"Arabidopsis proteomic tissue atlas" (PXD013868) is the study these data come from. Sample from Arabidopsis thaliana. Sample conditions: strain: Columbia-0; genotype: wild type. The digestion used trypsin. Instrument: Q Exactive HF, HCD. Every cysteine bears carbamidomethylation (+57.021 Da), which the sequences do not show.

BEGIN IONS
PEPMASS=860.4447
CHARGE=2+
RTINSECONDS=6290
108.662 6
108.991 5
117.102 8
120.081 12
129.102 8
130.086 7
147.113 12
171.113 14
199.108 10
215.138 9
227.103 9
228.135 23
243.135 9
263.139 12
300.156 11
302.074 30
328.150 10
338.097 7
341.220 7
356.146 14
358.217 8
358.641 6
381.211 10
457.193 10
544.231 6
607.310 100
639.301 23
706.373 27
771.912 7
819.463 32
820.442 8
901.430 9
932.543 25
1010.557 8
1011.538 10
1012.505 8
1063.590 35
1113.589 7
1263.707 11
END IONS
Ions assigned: y1-H2O = 129.102, y1-NH3 = 130.086, y1 = 147.113, a2 = 171.113, b2 = 199.108, int PE = 227.103, a3 = 300.156, b3 = 328.150, int PEE = 356.146, int LMI = 358.217, y3 = 381.211, b4 = 457.193, b5 = 544.231, y5 = 607.310, b6-H2O = 639.301, y6 = 706.373, y7 = 819.463, b8 = 901.430, y8 = 932.543, y9 = 1063.590, b10 = 1113.589, y11 = 1263.707
Peptide matches:
1. TPEESLMILVPEAYK [99%]
Molecular formula: C78H126N16O25S
Calculated mass: 1718.8801 Da
Explained intensity: 70%
Cleavages seen: 11 of 14
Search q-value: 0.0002